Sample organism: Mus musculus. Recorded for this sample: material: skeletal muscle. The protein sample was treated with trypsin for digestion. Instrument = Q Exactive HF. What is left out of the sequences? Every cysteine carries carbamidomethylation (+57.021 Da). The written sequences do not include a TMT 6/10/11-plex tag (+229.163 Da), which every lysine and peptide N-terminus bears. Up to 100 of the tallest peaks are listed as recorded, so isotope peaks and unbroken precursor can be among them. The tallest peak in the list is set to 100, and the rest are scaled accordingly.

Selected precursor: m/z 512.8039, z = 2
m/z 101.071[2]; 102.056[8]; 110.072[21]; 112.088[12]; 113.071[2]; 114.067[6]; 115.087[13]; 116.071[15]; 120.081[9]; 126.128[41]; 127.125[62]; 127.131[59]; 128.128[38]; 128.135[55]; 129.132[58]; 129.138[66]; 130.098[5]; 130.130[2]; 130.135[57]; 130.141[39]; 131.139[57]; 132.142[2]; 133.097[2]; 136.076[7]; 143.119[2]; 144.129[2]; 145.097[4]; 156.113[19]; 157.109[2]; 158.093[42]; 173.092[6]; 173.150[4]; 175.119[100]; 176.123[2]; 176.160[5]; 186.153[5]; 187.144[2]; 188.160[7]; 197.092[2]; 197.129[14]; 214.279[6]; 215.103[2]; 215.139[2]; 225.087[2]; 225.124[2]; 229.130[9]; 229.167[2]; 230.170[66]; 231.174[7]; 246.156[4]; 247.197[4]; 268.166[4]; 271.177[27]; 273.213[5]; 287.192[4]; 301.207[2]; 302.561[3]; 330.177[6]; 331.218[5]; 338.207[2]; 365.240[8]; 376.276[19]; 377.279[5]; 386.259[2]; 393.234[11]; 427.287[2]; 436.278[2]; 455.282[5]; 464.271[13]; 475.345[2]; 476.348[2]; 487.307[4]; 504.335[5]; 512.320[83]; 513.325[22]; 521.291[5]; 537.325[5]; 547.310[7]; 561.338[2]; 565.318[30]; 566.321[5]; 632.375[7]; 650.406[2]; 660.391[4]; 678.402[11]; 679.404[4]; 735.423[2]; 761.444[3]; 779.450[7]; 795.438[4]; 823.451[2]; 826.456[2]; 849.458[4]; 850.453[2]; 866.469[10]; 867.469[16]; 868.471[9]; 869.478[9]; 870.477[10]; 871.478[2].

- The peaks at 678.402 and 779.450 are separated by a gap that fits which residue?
  The gap equals 101.048 and corresponds to threonine (T), which has a residue mass of 101.048.

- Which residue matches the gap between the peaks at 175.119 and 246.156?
  A residue mass of 71.037, that of alanine (A), matches the observed gap of 71.037.

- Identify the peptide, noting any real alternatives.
  YATLTAR [0.99]

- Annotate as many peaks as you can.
  - y(1), 175.119
- y(2), 246.156
- y(5), 561.338
- y(6), 632.375
- b(1), 393.234
- b(2), 464.271
- b(3), 565.318
- b(4), 678.402
- b(5), 779.450
- y(1)-H2O, 157.109
- y(1)-NH3, 158.093
- y(2)-NH3, 229.130
- y(3)-NH3, 330.177
- b(3)-H2O, 547.310
- b(4)-H2O, 660.391
- b(5)-H2O, 761.444
- a(1), 365.240
- a(2), 436.278
- a(3), 537.325
- a(4), 650.406
- imm(R-NH3), 112.088
- imm(Y), 136.076
- intact tag, 230.170
- tag reporter, 126.128
- tag reporter, 127.125
- tag reporter, 127.131
- tag reporter, 128.128
- tag reporter, 128.135
- tag reporter, 129.132
- tag reporter, 129.138
- tag reporter, 130.130
- tag reporter, 130.135
- tag reporter, 130.141
- tag reporter, 131.139
- tag reporter isotope, 132.142
- y(1) isotope, 176.123
- intact tag isotope, 231.174
- b(3) isotope, 566.321
- b(4) isotope, 679.404

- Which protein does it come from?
  LIM and cysteine-rich domains protein 1 (Lmcd1, Q8VEE1), residues 78 to 84.